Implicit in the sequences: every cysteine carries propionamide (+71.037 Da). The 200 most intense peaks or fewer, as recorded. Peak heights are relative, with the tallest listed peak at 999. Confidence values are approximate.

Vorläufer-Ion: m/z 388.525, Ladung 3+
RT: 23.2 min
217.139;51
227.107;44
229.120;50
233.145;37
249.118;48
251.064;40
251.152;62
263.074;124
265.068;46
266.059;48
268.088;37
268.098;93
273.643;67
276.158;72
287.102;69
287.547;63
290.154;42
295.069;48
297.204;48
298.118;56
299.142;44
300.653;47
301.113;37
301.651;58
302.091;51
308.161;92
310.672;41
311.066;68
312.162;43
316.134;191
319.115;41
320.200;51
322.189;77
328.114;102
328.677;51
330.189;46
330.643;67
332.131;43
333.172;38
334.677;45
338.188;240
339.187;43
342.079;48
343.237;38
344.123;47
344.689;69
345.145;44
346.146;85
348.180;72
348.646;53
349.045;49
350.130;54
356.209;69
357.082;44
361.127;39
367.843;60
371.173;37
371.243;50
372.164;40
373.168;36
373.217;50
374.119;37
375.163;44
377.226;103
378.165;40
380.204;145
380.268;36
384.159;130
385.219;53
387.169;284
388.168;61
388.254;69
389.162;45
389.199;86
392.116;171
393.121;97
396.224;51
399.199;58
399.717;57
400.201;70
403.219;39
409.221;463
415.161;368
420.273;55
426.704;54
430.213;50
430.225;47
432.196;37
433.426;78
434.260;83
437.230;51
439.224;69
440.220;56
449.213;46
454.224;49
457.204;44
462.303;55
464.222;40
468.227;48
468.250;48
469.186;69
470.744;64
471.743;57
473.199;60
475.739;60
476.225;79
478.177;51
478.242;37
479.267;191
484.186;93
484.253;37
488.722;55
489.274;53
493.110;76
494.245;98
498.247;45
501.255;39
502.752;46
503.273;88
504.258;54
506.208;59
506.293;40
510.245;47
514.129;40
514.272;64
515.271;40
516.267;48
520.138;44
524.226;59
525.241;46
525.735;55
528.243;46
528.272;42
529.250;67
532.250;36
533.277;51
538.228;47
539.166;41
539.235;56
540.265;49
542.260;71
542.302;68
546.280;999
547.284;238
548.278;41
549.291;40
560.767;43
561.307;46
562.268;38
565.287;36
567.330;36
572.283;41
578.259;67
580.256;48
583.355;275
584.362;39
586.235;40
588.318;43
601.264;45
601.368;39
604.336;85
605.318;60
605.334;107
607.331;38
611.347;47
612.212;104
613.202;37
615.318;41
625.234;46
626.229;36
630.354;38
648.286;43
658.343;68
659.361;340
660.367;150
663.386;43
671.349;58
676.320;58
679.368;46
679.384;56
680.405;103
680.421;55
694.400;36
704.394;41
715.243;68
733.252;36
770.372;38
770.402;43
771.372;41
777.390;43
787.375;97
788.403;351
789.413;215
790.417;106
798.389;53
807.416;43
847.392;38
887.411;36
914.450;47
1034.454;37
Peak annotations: 338.188: y2+; 409.221: y3+; 546.280: y4+; 273.643: y4++; 659.361: y5+; 330.189: y5++; 788.403: y6+; 468.227: y7++; 525.735: y8++; 229.120: b2+; 528.272: y4-H2O+; 529.250: y4-NH3+; 770.402: y6-H2O+; 771.372: y6-NH3+; 322.189: int(IHA); 392.116: int(DM[Oxidation]E); 393.121: int(DM[Oxidation]E) isotope; 547.284: y4+ isotope; 660.367: y5+ isotope; 789.413: y6+ isotope; 790.417: y6+ 2nd isotope
Putative peptide: LDM[Oxidation]EIHAYR
Confidence in the match: 0.99
Competing matches: nothing close
Mods: oxidation on M3 | Calculated monoisotopic mass: 1162.5441 Da | Cleavages seen: 7 of 8 | Protein match: Prelamin-A/C (LMNA, P02545) | Species: Homo sapiens | Observed mass: 1162.553 Da | Order not shown by the fragments: Y8-R9

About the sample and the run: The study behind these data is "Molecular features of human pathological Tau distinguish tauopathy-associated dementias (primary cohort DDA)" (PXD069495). Source species: Homo sapiens. Sample details: material: cerebral cortex; clinical group: Alzheimer disease; extract: sarkosyl-insoluble fraction. The protease here was trypsin. Mass spectrometer used: timsTOF Pro.